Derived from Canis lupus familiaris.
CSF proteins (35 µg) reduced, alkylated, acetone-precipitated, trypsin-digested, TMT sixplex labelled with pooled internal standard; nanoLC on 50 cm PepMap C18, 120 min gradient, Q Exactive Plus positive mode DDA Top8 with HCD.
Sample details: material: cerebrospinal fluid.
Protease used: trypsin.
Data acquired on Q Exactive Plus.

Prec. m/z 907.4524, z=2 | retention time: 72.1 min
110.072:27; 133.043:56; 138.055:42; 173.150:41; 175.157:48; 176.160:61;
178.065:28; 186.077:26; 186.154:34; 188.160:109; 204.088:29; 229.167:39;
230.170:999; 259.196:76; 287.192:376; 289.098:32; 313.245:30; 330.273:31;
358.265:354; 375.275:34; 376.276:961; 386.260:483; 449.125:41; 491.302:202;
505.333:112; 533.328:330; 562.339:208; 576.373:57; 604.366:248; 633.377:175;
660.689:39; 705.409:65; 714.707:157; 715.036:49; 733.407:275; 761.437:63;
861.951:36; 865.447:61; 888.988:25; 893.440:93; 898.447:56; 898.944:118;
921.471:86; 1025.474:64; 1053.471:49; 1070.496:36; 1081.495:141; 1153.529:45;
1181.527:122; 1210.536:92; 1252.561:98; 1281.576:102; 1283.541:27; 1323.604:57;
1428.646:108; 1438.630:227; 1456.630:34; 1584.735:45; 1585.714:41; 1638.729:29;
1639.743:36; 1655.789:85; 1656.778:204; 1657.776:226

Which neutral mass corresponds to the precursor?
The expression (m/z − 1.00728) × 2 evaluates to 1812.890 Da.

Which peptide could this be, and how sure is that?
(+229.16)-GVFAEC(+57.02)C(+57.02)QAADK(+229.16), probability 0.99

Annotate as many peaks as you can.
y1 376.276, y2 491.302, y3 562.339, y4 633.377, y5 761.437, y6 921.471, y7 1081.495, y8 1210.536, y9 1281.576, y10 1428.646, b1 287.192, b2 386.260, b3 533.328, b4 604.366, b5 733.407, b6 893.440, b7 1053.471, b8 1181.527, b9 1252.561, b10 1323.604, b11 1438.630, a1 259.196, a2 358.265, a3 505.333, a4 576.373, a5 705.409, a6 865.447, a7 1025.474, a8 1153.529, parent-18^2 898.447, parent-17^2 898.944, int C(+57.02)Q 289.098, int C(+57.02)C(+57.02)Q 449.125, immonium C(cam) 133.043, tag ion 230.170

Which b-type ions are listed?
b1, b2, b3, b4, b5, b6, b7, b8, b9, b10 and b11.

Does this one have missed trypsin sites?
None.